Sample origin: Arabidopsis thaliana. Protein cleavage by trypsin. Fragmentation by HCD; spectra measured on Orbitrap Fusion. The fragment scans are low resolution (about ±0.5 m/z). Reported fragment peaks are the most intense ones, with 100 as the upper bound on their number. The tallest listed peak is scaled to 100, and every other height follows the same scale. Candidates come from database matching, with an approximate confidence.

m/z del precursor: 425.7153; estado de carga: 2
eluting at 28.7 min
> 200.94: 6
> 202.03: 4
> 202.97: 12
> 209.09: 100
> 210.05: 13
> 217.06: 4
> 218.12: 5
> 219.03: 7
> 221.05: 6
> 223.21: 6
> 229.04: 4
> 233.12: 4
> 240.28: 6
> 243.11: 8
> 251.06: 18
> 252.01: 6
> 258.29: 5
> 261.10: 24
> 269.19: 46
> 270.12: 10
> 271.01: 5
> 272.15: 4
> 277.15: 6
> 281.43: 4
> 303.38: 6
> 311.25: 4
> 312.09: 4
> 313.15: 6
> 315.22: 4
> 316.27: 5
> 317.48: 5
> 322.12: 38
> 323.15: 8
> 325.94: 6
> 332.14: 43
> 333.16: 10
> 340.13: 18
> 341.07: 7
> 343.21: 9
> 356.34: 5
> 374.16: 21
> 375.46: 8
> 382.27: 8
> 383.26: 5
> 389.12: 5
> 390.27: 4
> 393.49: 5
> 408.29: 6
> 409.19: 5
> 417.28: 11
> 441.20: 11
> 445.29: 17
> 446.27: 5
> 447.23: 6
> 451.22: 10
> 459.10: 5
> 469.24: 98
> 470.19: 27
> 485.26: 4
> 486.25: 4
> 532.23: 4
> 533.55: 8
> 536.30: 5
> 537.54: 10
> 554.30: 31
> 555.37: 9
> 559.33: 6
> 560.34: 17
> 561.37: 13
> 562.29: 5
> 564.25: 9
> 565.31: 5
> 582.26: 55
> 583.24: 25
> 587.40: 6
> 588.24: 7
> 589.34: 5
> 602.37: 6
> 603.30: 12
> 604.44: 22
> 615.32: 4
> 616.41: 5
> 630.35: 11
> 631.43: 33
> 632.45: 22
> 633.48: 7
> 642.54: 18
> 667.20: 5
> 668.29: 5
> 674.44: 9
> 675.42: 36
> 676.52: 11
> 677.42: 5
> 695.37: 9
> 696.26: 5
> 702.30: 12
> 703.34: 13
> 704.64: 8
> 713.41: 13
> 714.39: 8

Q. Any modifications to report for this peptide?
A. No.

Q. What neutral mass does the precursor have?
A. 849.416 Da; that is (m/z − 1.00728) times 2.

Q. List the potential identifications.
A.
#1 HAMEIIH (98%)

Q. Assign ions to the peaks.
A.
ion	m/z
y2	269.19
y3	382.27
y6	713.41
b2	209.09
b3	340.13
b4	469.24
b5	582.26
b6	695.37
b3-H2O	322.12
b4-H2O	451.22
b5-H2O	564.25
b4 iso1	470.19
b5-H2O iso1	565.31
b5 iso1	583.24
b6 iso1	696.26

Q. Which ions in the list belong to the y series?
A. y2, y3 and y6.

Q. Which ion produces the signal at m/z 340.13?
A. m/z 340.13 is labelled b3, which refers to the first 3 residues (HAM), charge 1+.